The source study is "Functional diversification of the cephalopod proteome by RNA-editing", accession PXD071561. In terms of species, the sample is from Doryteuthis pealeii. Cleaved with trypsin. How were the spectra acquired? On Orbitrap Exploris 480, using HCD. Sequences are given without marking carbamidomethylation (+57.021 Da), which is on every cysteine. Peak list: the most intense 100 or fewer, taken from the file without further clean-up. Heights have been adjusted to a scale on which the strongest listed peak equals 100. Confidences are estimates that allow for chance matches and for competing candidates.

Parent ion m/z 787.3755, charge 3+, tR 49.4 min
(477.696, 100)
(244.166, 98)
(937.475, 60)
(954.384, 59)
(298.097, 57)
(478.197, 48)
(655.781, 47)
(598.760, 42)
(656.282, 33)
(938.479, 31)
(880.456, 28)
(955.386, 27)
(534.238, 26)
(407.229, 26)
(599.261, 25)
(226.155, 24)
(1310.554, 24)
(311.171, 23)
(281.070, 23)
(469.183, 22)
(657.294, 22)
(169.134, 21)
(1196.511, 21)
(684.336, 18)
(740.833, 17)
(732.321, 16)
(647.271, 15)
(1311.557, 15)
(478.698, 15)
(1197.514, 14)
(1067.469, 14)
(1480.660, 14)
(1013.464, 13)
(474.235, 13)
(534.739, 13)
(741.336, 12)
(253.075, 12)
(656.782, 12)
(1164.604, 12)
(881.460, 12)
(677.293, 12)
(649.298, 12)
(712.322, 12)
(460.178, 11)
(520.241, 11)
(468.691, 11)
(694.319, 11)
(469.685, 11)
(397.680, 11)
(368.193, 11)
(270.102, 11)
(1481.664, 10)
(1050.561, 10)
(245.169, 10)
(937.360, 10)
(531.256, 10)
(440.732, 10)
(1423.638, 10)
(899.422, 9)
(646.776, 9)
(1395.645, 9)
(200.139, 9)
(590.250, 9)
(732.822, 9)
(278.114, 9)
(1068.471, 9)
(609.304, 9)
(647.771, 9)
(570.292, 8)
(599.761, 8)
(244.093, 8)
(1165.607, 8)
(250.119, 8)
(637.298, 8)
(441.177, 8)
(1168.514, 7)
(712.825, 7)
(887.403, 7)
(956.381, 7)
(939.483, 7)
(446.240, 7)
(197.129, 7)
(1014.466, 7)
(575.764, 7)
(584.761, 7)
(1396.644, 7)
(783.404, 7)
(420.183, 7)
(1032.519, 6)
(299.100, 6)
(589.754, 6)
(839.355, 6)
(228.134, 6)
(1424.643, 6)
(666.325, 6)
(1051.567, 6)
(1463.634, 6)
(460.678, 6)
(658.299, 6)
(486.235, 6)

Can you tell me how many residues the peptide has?
20 amino acid residues.

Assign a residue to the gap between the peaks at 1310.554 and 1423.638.
With a residue mass of 113.084, leucine or isoleucine (L/I) matches the gap of 113.084.

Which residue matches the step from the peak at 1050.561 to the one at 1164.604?
That is a gap of 114.043, so it matches asparagine (N) (residue mass 114.043).

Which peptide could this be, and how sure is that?
1. CHGERQADIENLGPVNYYPK (confidence 99%)

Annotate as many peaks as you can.
244.166 [y2 +PK], 407.229 [y3 +Y], 570.292 [y4 +Y], 684.336 [y5 +N], 783.404 [y6 +V], 880.456 [y7 +P], 440.732 [y7 2+], 937.475 [y8 +G], 1050.561 [y9 +L], 1164.604 [y10 +N], 298.097 [b2 +CH], 839.355 [b7], 420.183 [b7 2+], 954.384 [b8 +D], 477.696 [b8 2+], 1067.469 [b9 +I], 534.238 [b9 2+], 1196.511 [b10 +E], 598.760 [b10 2+], 1310.554 [b11 +N], 655.781 [b11 2+], 1423.638 [b12 +L], 712.322 [b12 2+], 1480.660 [b13 +G], 740.833 [b13 2+], 226.155 [y2-H2O], 937.360 [b8-NH3], 468.691 [b8-H2O 2+], 469.183 [b8-NH3 2+], 589.754 [b10-H2O 2+], 590.250 [b10-NH3 2+], 646.776 [b11-H2O 2+], 647.271 [b11-NH3 2+], 1463.634 [b13-NH3], 732.321 [b13-NH3 2+], 887.403 [b16-NH3 2+], 270.102 [a2], 1168.514 [a10], 1395.645 [a12], 169.134 [internal-PV-CO], 197.129 [internal-PV], 200.139 [internal-NL-CO], 228.134 [internal-NL], 244.093 [internal-EN], 250.119 [internal-NY-CO], 278.114 [internal-NY], 311.171 [internal-PVN], 368.193 [internal-GPVN], 441.177 [internal-NYY], 474.235 [internal-PVNY], 637.298 [internal-PVNYY], 245.169 [y2 13C], 299.100 [b2 13C], 469.685 [b8-NH3 2+ 13C], 478.197 [b8 2+ 13C], 478.698 [b8 2+ 13C2], 534.739 [b9 2+ 13C], 599.261 [b10 2+ 13C], 599.761 [b10 2+ 13C2], 647.771 [b11-NH3 2+ 13C], 656.282 [b11 2+ 13C], 656.782 [b11 2+ 13C2], 712.825 [b12 2+ 13C], 732.822 [b13-NH3 2+ 13C], 741.336 [b13 2+ 13C], 881.460 [y7 13C], 938.479 [y8 13C], 939.483 [y8 13C2], 955.386 [b8 13C], 1051.567 [y9 13C], 1068.471 [b9 13C], 1165.607 [y10 13C], 1197.514 [b10 13C], 1311.557 [b11 13C], 1396.644 [a12 13C], 1424.643 [b12 13C], 1481.664 [b13 13C]

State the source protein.
Na+/K+ ATPase beta subunit (A4LAB0), residues 219 to 238.

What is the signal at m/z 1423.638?
The annotation at m/z 1423.638 is b12, which stands for the first 12 residues (CHGERQADIENL), charge 1+.

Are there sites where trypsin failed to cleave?
The count is 1, after R5.

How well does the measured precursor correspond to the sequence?
Calculation gives m/z 787.3745, hence an error of +1.3 ppm.